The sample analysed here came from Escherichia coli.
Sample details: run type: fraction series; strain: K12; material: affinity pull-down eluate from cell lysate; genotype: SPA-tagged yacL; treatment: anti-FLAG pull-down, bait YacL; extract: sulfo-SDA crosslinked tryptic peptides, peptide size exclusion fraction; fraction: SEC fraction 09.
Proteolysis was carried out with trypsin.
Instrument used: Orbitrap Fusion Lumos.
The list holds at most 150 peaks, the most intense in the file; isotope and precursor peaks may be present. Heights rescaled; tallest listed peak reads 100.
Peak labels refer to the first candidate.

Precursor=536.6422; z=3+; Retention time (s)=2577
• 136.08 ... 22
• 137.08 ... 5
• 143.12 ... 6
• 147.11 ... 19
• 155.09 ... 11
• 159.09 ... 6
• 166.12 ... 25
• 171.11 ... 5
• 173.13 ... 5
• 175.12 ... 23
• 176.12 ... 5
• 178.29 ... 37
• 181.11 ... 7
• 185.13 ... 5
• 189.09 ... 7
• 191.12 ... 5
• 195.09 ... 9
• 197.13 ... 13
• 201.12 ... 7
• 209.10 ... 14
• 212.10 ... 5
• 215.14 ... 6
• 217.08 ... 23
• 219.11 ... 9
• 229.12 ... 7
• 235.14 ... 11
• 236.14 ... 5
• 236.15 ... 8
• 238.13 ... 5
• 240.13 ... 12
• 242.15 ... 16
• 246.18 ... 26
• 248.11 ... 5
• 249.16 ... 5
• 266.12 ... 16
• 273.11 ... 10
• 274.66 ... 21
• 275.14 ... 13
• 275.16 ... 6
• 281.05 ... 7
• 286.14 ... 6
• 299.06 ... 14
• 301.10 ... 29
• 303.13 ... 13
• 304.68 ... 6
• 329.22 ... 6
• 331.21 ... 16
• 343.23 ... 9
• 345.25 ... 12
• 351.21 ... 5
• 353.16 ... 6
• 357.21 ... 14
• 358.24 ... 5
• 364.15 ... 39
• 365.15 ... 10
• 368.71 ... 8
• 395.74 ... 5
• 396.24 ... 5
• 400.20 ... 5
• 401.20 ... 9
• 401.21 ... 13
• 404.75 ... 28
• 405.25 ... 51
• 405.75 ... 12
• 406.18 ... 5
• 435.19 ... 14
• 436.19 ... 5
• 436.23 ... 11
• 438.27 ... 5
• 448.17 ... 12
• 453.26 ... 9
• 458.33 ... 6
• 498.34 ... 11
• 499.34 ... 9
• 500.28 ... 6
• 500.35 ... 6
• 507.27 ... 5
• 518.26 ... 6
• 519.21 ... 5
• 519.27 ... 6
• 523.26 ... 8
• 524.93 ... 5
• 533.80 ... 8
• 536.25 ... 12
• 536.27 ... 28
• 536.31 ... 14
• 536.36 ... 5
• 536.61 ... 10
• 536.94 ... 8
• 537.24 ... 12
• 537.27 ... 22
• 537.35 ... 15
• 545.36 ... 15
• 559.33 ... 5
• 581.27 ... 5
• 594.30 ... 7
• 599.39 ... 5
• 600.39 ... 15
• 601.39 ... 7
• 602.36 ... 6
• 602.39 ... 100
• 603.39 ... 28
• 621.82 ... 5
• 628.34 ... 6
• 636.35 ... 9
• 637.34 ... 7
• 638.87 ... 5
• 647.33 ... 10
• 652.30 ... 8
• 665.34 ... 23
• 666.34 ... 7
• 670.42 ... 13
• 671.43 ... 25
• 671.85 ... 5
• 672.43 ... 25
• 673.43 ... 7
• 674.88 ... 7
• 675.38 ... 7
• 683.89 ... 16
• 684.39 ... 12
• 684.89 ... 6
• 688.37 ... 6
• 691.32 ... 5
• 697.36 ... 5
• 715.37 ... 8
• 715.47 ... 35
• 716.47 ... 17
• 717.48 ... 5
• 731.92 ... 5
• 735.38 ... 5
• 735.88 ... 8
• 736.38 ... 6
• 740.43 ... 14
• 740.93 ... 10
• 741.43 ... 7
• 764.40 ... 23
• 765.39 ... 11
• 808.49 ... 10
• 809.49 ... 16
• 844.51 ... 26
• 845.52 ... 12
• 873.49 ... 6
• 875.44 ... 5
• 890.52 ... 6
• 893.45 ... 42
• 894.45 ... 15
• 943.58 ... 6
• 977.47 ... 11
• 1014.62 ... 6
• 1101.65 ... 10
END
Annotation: {"147.11": "y1 +K", "246.18": "y2 +V", "345.25": "y3 +V", "173.13": "y3^2", "458.33": "y4 +L", "545.36": "y5 +S", "602.39": "y6 +G", "715.47": "y7 +L", "358.24": "y7^2", "844.51": "y8 +E", "943.58": "y9 +V", "1014.62": "y10 +A", "1101.65": "y11 +S", "683.89": "y14^2 +AGH", "740.43": "y15^2 +L", "242.15": "b3 +GAL", "507.27": "b6 +AGH", "594.30": "b7 +S", "665.34": "b8 +A", "764.40": "b9 +V", "893.45": "b10 +E", "674.88": "y14-18^2", "647.33": "b8-18", "875.44": "b10-18", "637.34": "a8", "266.12": "internal-AGH", "353.16": "internal-AGHS", "357.21": "internal-GSLV", "603.39": "y6 13C", "666.34": "b8 13C", "675.38": "y14-18^2 13C", "684.39": "y14^2 13C", "684.89": "y14^2 13C2", "716.47": "y7 13C", "717.48": "y7 13C2", "740.93": "y15^2 13C", "741.43": "y15^2 13C2", "845.52": "y8 13C", "894.45": "b10 13C"}
Proposed sequence: GALAGHSAVELGSLVVK [0.99]
Molecular formula: C71H122N20O22 | Calculated monoisotopic mass: 1606.9043 Da | Precursor error: +0.3 ppm | Intensity explained: 34% | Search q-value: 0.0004 | Source protein: Probable acetyl-CoA acetyltransferase (yqeF, Q46939) | Residues: 19-35 | Taxon: Escherichia coli | Neutral mass: 1606.905 Da